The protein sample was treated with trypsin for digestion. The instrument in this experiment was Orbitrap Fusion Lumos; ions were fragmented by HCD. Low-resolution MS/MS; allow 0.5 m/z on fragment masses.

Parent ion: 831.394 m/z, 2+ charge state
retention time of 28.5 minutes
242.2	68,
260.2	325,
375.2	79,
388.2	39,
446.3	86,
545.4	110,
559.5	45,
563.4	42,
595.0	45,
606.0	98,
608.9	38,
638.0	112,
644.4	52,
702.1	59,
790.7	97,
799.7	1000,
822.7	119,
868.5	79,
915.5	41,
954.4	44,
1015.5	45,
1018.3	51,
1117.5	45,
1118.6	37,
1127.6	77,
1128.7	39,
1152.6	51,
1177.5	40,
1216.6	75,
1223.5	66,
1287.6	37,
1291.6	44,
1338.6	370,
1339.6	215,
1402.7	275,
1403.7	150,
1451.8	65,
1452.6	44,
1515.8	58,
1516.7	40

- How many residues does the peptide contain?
  Peptide length = 15 residues.

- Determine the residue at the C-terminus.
  K, lysine.

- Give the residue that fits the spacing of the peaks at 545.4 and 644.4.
  Here the gap is 99.0, a match for valine (V) with its residue mass of 99.1.

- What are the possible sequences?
  GSQDM(+15.99)PDRDVVADLK
P(correct): 0.99
Other contenders: -

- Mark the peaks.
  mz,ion
242.2,y2-H2O
260.2,y2
375.2,y3
388.2,b4
446.3,y4
545.4,y5
608.9,b11^2
638.0,y11^2
644.4,y6
822.7,precursor-H2O^2
915.5,y8
1018.3,b9
1117.5,b10
1118.6,b10 M+1
1127.6,y10
1128.7,y10 M+1
1216.6,b11
1287.6,b12
1402.7,b13
1403.7,b13 M+1
1515.8,b14
1516.7,b14 M+1

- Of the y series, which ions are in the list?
  y2, y3, y4, y5, y6, y8, y10 and y11.

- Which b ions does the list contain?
  b4, b9, b10, b11, b12, b13 and b14.